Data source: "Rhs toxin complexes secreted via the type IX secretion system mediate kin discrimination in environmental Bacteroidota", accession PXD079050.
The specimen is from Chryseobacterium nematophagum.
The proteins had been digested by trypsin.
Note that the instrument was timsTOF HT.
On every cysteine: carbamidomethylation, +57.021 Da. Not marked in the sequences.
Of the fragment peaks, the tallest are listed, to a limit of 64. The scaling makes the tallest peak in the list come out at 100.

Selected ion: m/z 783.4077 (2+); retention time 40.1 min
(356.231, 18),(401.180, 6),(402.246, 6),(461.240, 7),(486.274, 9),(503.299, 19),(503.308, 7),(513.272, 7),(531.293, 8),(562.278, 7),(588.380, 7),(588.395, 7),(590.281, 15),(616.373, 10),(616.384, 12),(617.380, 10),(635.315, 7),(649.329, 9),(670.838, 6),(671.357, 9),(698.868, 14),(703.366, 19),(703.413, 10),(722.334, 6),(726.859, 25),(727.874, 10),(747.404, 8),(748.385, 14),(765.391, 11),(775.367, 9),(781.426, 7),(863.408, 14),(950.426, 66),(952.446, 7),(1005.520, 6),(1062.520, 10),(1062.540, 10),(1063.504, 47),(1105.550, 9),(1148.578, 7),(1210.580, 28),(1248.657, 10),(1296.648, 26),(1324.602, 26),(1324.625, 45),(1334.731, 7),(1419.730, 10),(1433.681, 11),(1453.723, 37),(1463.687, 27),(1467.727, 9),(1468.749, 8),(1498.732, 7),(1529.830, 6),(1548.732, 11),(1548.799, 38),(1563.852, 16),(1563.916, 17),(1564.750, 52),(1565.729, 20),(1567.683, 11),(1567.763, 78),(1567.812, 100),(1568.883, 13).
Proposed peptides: {"LKNFISCIENEAK": "99%"}
Mods: only the fixed ones; Elemental formula: C68H112N18O22S; Theoretical neutral mass: 1564.7919 Da; Error: +5.7 ppm; Explained intensity: 30%; Bond coverage: 9 of 12; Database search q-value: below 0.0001; Measured neutral mass: 1564.801 Da; Residues the ladder does not order: N10-K13
Identified fragments:
(356.231, 18) = b3,(401.180, 6) = ?,(402.246, 6) = ?,(461.240, 7) = y4,(486.274, 9) = b4-NH3,(503.299, 19) = b4,(503.308, 7) = ?,(513.272, 7) = ?,(531.293, 8) = ?,(562.278, 7) = ?,(588.380, 7) = ?,(588.395, 7) = ?,(590.281, 15) = y5,(616.373, 10) = ?,(616.384, 12) = b5,(617.380, 10) = ?,(635.315, 7) = ?,(649.329, 9) = ?,(670.838, 6) = ?,(671.357, 9) = ?,(698.868, 14) = ?,(703.366, 19) = y6,(703.413, 10) = b6,(722.334, 6) = ?,(726.859, 25) = y12++,(727.874, 10) = ?,(747.404, 8) = ?,(748.385, 14) = ?,(765.391, 11) = ?,(775.367, 9) = ?,(781.426, 7) = ?,(863.408, 14) = y7,(950.426, 66) = y8,(952.446, 7) = ?,(1005.520, 6) = ?,(1062.520, 10) = ?,(1062.540, 10) = ?,(1063.504, 47) = y9,(1105.550, 9) = ?,(1148.578, 7) = ?,(1210.580, 28) = y10,(1248.657, 10) = ?,(1296.648, 26) = ?,(1324.602, 26) = ?,(1324.625, 45) = y11,(1334.731, 7) = ?,(1419.730, 10) = ?,(1433.681, 11) = ?,(1453.723, 37) = ?,(1463.687, 27) = ?,(1467.727, 9) = ?,(1468.749, 8) = ?,(1498.732, 7) = ?,(1529.830, 6) = ?,(1548.732, 11) = ?,(1548.799, 38) = ?,(1563.852, 16) = ?,(1563.916, 17) = ?,(1564.750, 52) = ?,(1565.729, 20) = ?,(1567.683, 11) = ?,(1567.763, 78) = ?,(1567.812, 100) = ?,(1568.883, 13) = ?.